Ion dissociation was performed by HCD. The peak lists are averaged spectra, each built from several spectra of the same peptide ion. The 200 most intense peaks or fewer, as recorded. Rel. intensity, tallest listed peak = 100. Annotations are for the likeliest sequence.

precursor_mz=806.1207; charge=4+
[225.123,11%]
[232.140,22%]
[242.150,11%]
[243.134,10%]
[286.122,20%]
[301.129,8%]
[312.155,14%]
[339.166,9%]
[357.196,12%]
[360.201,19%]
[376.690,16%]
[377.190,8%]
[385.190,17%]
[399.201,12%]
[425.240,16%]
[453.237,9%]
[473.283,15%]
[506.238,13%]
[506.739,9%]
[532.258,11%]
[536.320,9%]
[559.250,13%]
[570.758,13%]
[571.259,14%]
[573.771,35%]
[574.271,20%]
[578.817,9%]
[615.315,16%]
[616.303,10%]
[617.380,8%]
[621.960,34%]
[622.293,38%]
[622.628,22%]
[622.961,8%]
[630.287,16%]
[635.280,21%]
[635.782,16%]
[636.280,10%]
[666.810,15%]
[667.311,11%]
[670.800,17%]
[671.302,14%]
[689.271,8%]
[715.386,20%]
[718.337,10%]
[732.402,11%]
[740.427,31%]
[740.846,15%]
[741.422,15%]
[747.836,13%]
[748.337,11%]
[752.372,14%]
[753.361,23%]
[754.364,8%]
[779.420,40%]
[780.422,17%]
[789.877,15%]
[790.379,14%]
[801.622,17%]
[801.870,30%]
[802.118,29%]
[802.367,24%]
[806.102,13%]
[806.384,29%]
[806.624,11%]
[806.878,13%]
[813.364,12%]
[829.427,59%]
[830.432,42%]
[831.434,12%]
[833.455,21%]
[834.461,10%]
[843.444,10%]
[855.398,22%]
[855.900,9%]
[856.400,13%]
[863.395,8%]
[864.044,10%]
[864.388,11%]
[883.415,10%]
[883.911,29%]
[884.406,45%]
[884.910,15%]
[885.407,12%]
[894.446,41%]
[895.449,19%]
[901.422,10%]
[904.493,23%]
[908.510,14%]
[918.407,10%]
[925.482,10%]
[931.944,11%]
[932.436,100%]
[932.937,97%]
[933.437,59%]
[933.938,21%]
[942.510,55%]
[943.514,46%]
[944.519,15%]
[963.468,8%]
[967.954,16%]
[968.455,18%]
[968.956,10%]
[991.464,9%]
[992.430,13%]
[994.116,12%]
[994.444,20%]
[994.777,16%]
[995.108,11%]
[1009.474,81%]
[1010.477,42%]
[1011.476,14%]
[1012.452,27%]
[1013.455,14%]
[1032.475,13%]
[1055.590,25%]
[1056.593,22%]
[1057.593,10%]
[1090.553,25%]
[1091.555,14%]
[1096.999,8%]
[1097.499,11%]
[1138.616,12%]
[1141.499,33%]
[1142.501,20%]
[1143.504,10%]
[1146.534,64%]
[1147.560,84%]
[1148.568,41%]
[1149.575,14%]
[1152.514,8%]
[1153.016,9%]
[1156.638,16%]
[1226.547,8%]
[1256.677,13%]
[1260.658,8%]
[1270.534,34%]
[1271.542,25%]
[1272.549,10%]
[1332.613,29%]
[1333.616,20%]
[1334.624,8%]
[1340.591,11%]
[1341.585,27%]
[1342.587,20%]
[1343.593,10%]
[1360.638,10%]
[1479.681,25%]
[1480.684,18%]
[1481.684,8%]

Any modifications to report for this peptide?
Reportable modification: yes; deamidation on N19.

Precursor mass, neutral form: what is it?
3220.454 Da, the result of (m/z minus 1.00728) times 4.

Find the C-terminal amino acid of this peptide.
Arginine [R].

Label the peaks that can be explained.
y4+: 536.32
y6+: 779.42
y7+: 894.45
y8+: 1009.47
y9+: 1146.53
y9++: 573.77
y10+: 1332.61
y10++: 666.81
y11+: 1479.68
y12++: 789.88
y13++: 855.40
y14++: 883.91
y15++: 932.44
y15+++: 621.96
y16++: 967.95
y17++: 1032.48
y18++: 1097.00
y20++: 1226.55
y24+++: 994.12
b2+: 242.15
b7+: 901.42
y8-H2O+: 991.46
y19-NH3++: 1152.51
b2-NH3+: 225.12
b3-H2O+: 339.17
b4-NH3+: 453.24
b5-H2O+: 615.32
b5-NH3+: 616.30
b6-H2O+: 752.37
b6-NH3+: 753.36
b6-H2O++: 376.69
b7-H2O+: 883.42
b7-NH3+: 884.41
b8-NH3+: 1012.45
b8-H2O++: 506.24
b9-NH3+: 1141.50
b9-H2O++: 570.76
b10-NH3+: 1270.53
b10-H2O++: 635.28
b11-H2O+: 1340.59
b11-NH3+: 1341.59
b11-H2O++: 670.80
b13-H2O++: 747.84
b14-H2O++: 813.36
parent-H2O++++: 801.62
parent-NH3++++: 801.87
int(PGM): 286.12
int(YH): 301.13
int(PGMV): 385.19
int(PGMVF): 532.26
int(PGMVFW): 718.34
b6-H2O++ isotope: 377.19
b8-H2O++ isotope: 506.74
b9-H2O++ isotope: 571.26
y9++ isotope: 574.27
y15+++ isotope: 622.29
y15+++ 2nd isotope: 622.63
y15+++ 3rd isotope: 622.96
b10-H2O++ isotope: 635.78
b10-H2O++ 2nd isotope: 636.28
y10++ isotope: 667.31
b11-H2O++ isotope: 671.30
b13-H2O++ isotope: 748.34
b6-NH3+ isotope: 754.36
y6+ isotope: 780.42
y12++ isotope: 790.38
parent-NH3++++ isotope: 802.12
parent-NH3++++ 2nd isotope: 802.37
y13++ isotope: 855.90
y13++ 2nd isotope: 856.40
b7-NH3+ isotope: 885.41
y7+ isotope: 895.45
y15++ isotope: 932.94
y15++ 2nd isotope: 933.44
y15++ 3rd isotope: 933.94
y16++ isotope: 968.46
y16++ 2nd isotope: 968.96
y24+++ isotope: 994.44
y24+++ 2nd isotope: 994.78
y24+++ 3rd isotope: 995.11
y8+ isotope: 1010.48
y8+ 2nd isotope: 1011.48
b8-NH3+ isotope: 1013.46
y18++ isotope: 1097.50
b9-NH3+ isotope: 1142.50
b9-NH3+ 2nd isotope: 1143.50
y19-NH3++ isotope: 1153.02
b10-NH3+ isotope: 1271.54
b10-NH3+ 2nd isotope: 1272.55
y10+ isotope: 1333.62
y10+ 2nd isotope: 1334.62
b11-NH3+ isotope: 1342.59
b11-NH3+ 2nd isotope: 1343.59
y11+ isotope: 1480.68
y11+ 2nd isotope: 1481.68

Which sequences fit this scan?
QLDLYHMQEEAPGMVFWHN[Deamidated]DGWTIFR (firm)

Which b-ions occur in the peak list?
b2 and b7.

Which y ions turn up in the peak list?
y4, y6, y7, y8, y9, y10, y11, y12, y13, y14, y15, y16, y17, y18, y20 and y24.